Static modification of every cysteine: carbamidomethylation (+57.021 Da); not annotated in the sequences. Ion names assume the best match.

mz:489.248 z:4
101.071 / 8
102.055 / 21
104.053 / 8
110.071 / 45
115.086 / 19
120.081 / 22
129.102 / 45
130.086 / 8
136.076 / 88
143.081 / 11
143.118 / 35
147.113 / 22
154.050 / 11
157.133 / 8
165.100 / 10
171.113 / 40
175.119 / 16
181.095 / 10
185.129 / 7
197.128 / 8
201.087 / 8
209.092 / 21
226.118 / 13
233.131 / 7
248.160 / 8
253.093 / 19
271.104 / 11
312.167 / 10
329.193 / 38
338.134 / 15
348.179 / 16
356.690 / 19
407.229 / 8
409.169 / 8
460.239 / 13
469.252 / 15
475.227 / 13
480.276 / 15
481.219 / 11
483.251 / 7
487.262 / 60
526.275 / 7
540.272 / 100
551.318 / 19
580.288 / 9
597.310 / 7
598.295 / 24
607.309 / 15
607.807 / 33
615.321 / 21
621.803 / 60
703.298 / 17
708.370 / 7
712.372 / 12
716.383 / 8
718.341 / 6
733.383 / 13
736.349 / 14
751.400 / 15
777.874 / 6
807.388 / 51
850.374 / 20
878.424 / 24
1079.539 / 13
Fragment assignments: 101.071: Q immonium, 110.071: H immonium, 120.081: F immonium, 136.076: Y immonium, 165.100: y3²⁺, 175.119: y1, 226.118: PQ internal, 253.093: b2, 312.167: y3-NH3, 329.193: y3, 348.179: y7-NH3²⁺, 356.690: y7²⁺, 469.252: y5-H2O, 483.251: b8²⁺, 487.262: y5, 540.272: b9²⁺, 597.310: y6-H2O, 598.295: y6-NH3, 615.321: y6, 621.803: b10²⁺, 712.372: y7, 1079.539: b9
Peptide candidates:
1) HDQFLRPANYPQGTPGR (99%)
Molecular formula: C86H128N28O25
Calculated monoisotopic mass: 1952.9605 Da
Cleavages seen: 8 of 16
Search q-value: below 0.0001
Observed mass: 1952.963 Da
Order not fixed by the main ion series: H1-D2, Q3-A8, G13-T14, P15-G16

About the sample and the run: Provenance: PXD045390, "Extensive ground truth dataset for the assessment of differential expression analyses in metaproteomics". Digestion was done with trypsin. Fragmentation by HCD; spectra measured on Orbitrap Exploris 480.